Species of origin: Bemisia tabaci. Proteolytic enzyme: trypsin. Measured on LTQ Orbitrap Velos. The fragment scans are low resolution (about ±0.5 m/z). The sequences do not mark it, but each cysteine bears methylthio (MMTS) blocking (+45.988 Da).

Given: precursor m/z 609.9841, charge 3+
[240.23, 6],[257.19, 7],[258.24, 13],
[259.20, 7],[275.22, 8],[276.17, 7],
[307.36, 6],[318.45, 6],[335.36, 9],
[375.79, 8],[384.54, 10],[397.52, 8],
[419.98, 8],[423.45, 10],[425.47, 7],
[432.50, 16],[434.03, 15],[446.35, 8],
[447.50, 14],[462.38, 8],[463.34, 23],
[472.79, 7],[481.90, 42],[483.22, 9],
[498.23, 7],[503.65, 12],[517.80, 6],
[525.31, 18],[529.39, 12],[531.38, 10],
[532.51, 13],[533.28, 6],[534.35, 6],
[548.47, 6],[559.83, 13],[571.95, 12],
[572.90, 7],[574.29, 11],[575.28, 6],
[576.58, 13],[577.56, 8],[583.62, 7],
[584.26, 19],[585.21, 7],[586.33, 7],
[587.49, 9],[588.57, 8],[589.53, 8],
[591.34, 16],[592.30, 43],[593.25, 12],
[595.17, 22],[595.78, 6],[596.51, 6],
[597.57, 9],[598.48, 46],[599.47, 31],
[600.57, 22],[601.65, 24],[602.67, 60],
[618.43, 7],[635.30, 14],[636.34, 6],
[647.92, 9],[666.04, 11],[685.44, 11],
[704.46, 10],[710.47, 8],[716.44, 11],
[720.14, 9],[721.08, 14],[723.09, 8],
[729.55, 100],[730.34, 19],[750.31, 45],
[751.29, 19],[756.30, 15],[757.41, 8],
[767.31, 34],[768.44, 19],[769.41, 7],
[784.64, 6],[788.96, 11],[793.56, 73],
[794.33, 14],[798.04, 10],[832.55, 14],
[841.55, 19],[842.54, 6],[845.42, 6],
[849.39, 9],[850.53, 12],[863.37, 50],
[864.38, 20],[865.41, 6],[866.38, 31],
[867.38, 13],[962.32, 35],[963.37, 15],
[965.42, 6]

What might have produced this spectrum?
NGAKPGNAGVVLDHTYSK
Match probability: 99%

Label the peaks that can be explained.
481.90 [y8^2] | 483.22 [b11^2] | 498.23 [y4] | 525.31 [b6] | 559.83 [y10^2] | 595.17 [y11^2] | 635.30 [y5] | 636.34 [y5 13C] | 666.04 [b14^2] | 716.44 [b15^2] | 729.55 [y14^2] | 750.31 [y6] | 751.29 [y6 13C] | 767.31 [b9] | 768.44 [b9 13C] | 788.96 [b16-H2O^2] | 793.56 [y15^2] | 798.04 [b16^2] | 832.55 [b17-H2O^2] | 841.55 [b17^2] | 845.42 [y7-H2O] | 863.37 [y7] | 864.38 [y7 13C] | 866.38 [b10] | 867.38 [b10 13C] | 962.32 [y8] | 963.37 [y8 13C] | 965.42 [b11]

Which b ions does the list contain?
b6, b9, b10, b11, b14, b15, b16 and b17.

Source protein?
Uncharacterized protein (BEMITA_LOCUS6249, A0A9P0G4T0), residues 1777 to 1794.

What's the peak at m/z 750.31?
The ion observed at m/z 750.31 is y6. It represents the last 6 residues (DHTYSK), charge 1+.